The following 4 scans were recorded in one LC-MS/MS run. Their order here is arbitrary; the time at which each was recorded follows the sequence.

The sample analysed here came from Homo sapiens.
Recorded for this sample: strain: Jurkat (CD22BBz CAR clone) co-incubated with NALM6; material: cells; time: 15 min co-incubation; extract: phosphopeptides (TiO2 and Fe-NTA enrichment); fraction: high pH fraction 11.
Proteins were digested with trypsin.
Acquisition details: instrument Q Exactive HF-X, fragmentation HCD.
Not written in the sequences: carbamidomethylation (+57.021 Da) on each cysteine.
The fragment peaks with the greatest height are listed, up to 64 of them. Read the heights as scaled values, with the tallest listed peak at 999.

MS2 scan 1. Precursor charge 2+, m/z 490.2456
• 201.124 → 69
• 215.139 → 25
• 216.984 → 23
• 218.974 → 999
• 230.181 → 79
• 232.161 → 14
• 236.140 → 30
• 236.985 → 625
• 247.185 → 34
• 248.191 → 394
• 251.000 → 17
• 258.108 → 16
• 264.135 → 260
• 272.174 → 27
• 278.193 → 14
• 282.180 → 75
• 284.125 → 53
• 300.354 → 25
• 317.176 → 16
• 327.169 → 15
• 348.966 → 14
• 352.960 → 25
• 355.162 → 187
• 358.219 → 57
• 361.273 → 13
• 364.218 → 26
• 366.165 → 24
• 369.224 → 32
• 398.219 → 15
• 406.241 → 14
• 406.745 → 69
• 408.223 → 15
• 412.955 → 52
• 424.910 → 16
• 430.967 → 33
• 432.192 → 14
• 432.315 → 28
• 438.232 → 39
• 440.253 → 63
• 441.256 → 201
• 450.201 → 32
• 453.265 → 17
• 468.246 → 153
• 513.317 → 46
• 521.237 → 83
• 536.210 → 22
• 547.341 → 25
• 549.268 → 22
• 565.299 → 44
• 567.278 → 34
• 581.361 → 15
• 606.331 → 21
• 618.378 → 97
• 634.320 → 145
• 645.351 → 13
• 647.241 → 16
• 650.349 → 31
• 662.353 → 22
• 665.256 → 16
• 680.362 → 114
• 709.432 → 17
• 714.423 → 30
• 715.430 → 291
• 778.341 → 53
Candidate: S[+79.9663]PPADAIPK[+4.0251], probability 99%
Labelled peaks: 248.191 (y2), 361.273 (y3), 432.315 (y4), 547.341 (y5), 618.378 (y6), 715.430 (y7), 358.219 (y7(2+)), 406.745 (y8(2+)), 230.181 (y2-H2O), 264.135 (b3-H3PO4), 450.201 (b5-H3PO4), 521.237 (b6-H3PO4), 634.320 (b7-H3PO4), 441.256 (p-H3PO4(2+)), 258.108 (internal-ADA), 282.180 (internal-AIP), 284.125 (internal-PAD), 355.162 (internal-PADA), 468.246 (internal-PADAI), 565.299 (internal-PPADAI)
RT (min): 43.0

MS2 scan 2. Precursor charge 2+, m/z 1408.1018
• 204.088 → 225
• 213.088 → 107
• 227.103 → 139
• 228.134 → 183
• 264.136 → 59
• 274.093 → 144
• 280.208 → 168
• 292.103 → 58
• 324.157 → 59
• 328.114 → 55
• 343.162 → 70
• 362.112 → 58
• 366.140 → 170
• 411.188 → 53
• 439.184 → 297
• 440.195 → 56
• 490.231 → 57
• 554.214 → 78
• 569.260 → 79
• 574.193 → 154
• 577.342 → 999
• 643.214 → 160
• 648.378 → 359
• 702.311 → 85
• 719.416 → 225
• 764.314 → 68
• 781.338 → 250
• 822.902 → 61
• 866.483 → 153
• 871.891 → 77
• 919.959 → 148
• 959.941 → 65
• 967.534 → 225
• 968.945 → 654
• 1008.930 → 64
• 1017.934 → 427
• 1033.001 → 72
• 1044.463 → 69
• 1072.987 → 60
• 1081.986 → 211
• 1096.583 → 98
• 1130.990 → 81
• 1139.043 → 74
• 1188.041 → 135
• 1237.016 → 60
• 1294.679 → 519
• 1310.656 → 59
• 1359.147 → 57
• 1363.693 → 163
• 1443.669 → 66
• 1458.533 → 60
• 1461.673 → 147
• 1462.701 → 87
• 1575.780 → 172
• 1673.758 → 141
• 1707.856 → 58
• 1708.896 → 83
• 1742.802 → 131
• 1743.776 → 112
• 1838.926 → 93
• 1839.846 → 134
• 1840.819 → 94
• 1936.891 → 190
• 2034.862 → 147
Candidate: NLDPDPEPPS[+79.9663]PDS[+79.9663]PTETFAAPAEVR[+6.0201], probability 98%
Labelled peaks: 280.208 (y2), 577.342 (y5), 648.378 (y6), 719.416 (y7), 866.483 (y8), 967.534 (y9), 1096.583 (y10), 1294.679 (y12), 1461.673 (y13), 1673.758 (y15), 2034.862 (y18), 1017.934 (y18(2+)), 1130.990 (y20(2+)), 1237.016 (y22(2+)), 228.134 (b2), 343.162 (b3), 781.338 (b7), 1363.693 (y13-H3PO4), 1443.669 (y13-H2O), 1575.780 (y15-H3PO4), 871.891 (y16-H3PO4(2+)), 1839.846 (y17-H3PO4), 1936.891 (y18-H3PO4), 968.945 (y18-H3PO4(2+)), 1008.930 (y18-H2O(2+)), 1081.986 (y20-H3PO4(2+)), 1188.041 (y22-H3PO4(2+)), 764.314 (b7-NH3), 1044.463 (b10-H3PO4), 213.088 (internal-DP), 227.103 (internal-PE), 324.157 (internal-PEP), 328.114 (internal-DPD), 362.112 (internal-PPS[+79.9663]), 439.184 (internal-PDPE), 574.193 (internal-PPS[+79.9663]PD)
RT (min): 104.7

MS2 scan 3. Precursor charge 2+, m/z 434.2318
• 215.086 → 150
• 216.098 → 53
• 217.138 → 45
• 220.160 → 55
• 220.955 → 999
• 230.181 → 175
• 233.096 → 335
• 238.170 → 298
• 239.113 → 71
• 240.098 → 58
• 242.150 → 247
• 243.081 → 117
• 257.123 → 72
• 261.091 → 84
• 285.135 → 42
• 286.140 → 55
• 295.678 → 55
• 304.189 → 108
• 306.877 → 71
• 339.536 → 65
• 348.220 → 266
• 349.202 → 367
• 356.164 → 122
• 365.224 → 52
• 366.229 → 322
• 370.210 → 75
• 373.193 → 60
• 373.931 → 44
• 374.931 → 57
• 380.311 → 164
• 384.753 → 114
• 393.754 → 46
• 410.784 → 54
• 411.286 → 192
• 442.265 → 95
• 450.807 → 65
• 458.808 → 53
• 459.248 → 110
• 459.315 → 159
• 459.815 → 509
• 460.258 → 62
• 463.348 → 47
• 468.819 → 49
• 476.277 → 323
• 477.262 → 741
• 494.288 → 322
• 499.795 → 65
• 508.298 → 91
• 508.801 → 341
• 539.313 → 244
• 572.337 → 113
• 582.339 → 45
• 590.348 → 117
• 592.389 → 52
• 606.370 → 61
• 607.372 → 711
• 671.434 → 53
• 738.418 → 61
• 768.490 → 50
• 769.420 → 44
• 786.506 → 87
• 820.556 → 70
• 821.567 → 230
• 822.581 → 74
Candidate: EMLQQSK[+4.0251], probability 99%
Labelled peaks: 238.170 (y2), 366.229 (y3), 494.288 (y4), 607.372 (y5), 304.189 (y5(2+)), 738.418 (y6), 261.091 (b2), 220.160 (y2-H2O), 348.220 (y3-H2O), 349.202 (y3-NH3), 476.277 (y4-H2O), 477.262 (y4-NH3), 590.348 (y5-NH3), 295.678 (y5-NH3(2+)), 243.081 (b2-H2O), 356.164 (b3-H2O), 233.096 (a2), 216.098 (internal-QS), 242.150 (internal-LQ), 257.123 (internal-QQ), 370.210 (internal-LQQ), 373.193 (internal-MLQ)
RT (min): 24.1

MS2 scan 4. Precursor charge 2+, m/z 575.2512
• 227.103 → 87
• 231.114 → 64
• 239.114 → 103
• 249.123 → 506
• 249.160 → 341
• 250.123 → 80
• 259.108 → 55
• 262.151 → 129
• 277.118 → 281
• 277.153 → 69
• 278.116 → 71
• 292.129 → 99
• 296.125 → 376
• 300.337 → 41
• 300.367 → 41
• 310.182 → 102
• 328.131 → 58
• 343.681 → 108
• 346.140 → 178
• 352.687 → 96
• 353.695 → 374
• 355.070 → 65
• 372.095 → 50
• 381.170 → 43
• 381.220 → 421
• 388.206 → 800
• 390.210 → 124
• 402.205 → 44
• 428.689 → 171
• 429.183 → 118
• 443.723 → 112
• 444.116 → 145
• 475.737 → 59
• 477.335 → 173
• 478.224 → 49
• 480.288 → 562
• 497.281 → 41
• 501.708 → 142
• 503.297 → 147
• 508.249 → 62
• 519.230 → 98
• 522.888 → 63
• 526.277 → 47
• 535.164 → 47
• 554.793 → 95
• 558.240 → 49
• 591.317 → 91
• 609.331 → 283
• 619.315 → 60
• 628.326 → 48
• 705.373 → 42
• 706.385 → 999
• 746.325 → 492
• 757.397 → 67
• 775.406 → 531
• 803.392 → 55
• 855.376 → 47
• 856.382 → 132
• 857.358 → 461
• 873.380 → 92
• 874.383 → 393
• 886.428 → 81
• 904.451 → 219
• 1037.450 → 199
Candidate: FES[+79.9663]PEVAER[+6.0201], probability 99%
Labelled peaks: 310.182 (y2), 381.220 (y3), 480.288 (y4), 609.331 (y5), 706.385 (y6), 353.695 (y6(2+)), 873.380 (y7), 277.118 (b2), 444.116 (b3), 591.317 (y5-H2O), 775.406 (y7-H3PO4), 855.376 (y7-H2O), 388.206 (y7-H3PO4(2+)), 904.451 (y8-H3PO4), 259.108 (b2-H2O), 346.140 (b3-H3PO4), 249.123 (a2), 227.103 (internal-PE)
RT (min): 42.8